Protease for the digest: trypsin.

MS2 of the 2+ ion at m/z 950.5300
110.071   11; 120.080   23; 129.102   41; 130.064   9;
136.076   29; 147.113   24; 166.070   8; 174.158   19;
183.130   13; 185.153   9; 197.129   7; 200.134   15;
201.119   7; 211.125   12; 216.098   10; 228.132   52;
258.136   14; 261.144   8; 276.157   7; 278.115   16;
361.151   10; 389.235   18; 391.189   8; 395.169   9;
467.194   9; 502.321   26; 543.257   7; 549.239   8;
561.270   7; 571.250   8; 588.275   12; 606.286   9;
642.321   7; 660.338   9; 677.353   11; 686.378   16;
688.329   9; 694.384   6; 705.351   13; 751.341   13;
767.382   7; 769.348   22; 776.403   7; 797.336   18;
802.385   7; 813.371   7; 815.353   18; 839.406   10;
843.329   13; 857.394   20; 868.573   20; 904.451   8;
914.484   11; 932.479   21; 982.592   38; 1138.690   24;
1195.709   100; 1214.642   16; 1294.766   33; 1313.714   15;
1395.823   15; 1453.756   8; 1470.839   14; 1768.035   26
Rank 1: LNYNTVGGVNGPLVILEK
Estimated probability: 99%
Modifications: none
Elemental formula: C86H142N22O26
Precursor error: -0.6 ppm
Intensity explained: 47%
Bonds covered: 10 of 17
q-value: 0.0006
Measured neutral mass: 1899.045 Da
Order not fixed by the main ion series: L1-N2, Y3-N4, G8-V9, N10-V14
What each peak is:
129.102 y1-H2O
136.076 Imm-Y
147.113 y1
216.098 int NT
228.132 b2
276.157 y2
278.115 int NY
389.235 y3
502.321 y4
588.275 b5-H2O
606.286 b5
688.329 b6-NH3
705.351 b6
802.385 b8-NH3
982.592 y9
1138.690 y11
1195.709 y12
1294.766 y13
1395.823 y14